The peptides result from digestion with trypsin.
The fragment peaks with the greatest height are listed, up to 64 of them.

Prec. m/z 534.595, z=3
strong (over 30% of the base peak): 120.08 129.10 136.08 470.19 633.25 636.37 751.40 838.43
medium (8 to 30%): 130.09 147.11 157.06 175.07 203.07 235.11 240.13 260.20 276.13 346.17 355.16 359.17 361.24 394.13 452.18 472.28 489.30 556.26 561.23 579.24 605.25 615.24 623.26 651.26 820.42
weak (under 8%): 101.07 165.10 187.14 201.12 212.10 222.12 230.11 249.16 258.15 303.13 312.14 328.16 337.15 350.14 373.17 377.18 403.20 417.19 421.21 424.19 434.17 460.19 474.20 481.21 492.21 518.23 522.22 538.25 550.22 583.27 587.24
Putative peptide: EKDDYLSDFQTLK
P(correct): 0.99
Bond coverage: 10 of 12
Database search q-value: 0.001
Precursor neutral mass: 1600.763 Da
Peaks accounted for:
101.07	imm. Q
120.08	imm. F
129.10	y1-H2O+
130.09	y1-NH3+
136.08	imm. Y
147.11	y1+
175.07	int SD-CO
201.12	int LS
203.07	int SD
212.10	int QT-H2O
230.11	int QT
240.13	b2-H2O+
258.15	b2+
260.20	y2+
276.13	int FQ
350.14	int SDF
355.16	b3-H2O+
361.24	y3+
373.17	b3+
377.18	int FQT
394.13	int DDY
417.19	b7-H2O++
472.28	y4-NH3+
489.30	y4+
492.21	int DFQT
522.22	int KDDY
623.26	a5+
633.25	b5-H2O+
636.37	y5+
651.26	b5+
751.40	y6+
820.42	y7-H2O+
838.43	y7+